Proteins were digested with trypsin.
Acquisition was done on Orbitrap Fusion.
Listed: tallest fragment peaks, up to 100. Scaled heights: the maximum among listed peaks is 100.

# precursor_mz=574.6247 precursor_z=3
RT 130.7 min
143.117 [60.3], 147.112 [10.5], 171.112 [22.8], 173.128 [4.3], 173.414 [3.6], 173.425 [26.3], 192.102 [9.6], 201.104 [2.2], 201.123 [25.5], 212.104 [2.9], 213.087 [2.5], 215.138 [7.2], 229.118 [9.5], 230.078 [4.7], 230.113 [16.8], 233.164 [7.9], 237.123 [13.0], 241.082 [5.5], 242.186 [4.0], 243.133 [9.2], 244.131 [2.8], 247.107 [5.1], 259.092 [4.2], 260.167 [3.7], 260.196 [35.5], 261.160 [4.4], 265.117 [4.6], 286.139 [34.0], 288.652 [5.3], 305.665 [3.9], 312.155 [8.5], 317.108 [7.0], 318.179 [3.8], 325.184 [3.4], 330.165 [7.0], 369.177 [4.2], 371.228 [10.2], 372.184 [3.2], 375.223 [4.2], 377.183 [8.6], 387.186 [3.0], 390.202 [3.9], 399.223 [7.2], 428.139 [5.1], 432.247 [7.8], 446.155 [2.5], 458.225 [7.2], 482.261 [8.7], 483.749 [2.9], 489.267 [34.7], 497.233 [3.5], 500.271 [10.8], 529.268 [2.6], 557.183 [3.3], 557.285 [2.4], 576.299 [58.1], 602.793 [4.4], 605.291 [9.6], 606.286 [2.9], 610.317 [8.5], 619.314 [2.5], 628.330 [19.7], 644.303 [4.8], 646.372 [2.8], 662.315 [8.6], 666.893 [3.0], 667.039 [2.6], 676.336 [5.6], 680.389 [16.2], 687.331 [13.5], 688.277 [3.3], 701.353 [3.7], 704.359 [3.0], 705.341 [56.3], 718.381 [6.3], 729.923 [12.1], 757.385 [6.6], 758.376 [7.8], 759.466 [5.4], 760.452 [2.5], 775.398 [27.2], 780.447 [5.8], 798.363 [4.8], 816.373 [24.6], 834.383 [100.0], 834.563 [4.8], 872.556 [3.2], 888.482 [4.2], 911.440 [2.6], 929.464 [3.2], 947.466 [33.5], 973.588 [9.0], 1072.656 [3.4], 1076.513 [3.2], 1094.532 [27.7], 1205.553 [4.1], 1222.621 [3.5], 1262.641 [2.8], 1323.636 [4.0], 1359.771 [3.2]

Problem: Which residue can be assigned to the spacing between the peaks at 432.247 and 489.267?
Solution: The match is glycine (G): gap 57.020, residue mass 57.021.

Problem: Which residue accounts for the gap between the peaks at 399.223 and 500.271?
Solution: Gap of 101.048 observed, consistent with residue mass 101.048 for threonine (T).

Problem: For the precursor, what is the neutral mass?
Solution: With 1.00728 as the proton mass, (m/z − 1.00728) × 3 = 1720.852 Da.

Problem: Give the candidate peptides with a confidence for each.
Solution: AVDITQFLEESGGDLK
Posterior probability: 99%

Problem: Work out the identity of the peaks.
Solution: y1 147.112; y2 260.196; y3 375.223; y4 432.247; y5 489.267; y6 576.299; y6++ 288.652; y7 705.341; y8 834.383; y9 947.466; y10 1094.532; y12 1323.636; b2 171.112; b3 286.139; b4 399.223; b5 500.271; b6 628.330; b7 775.398; b8 888.482; y2-H2O 242.186; y7-H2O 687.331; y8-H2O 816.373; y9-H2O 929.464; y11-H2O++ 602.793; b5-H2O 482.261; b6-H2O 610.317; b7-H2O 757.385; b7-NH3 758.376; a2 143.117; a4 371.228; int(DI-CO) 201.123; int(TQ-H2O) 212.104; int(IT) 215.138; int(DI) 229.118; int(GGD) 230.078; int(TQ) 230.113; int(FL-CO) 233.164; int(EE-H2O) 241.082; int(LE) 243.133; int(EE) 259.092; int(FL) 261.160; int(DIT-H2O) 312.155; int(SGGD) 317.108; int(DIT) 330.165; int(TQF) 377.183; int(FLE) 390.202; int(DITQ) 458.225

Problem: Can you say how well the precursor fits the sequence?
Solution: Theoretical m/z 574.6246; mass error +0.2 ppm.

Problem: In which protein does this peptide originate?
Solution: DUF2291 domain-containing protein (WMQ36_02010, A0ABV1D1X2, Enterocloster hominis), residues 64 to 79.

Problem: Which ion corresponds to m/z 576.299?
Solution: m/z 576.299 corresponds to y6, i.e. the last 6 residues (SGGDLK), charge 1+.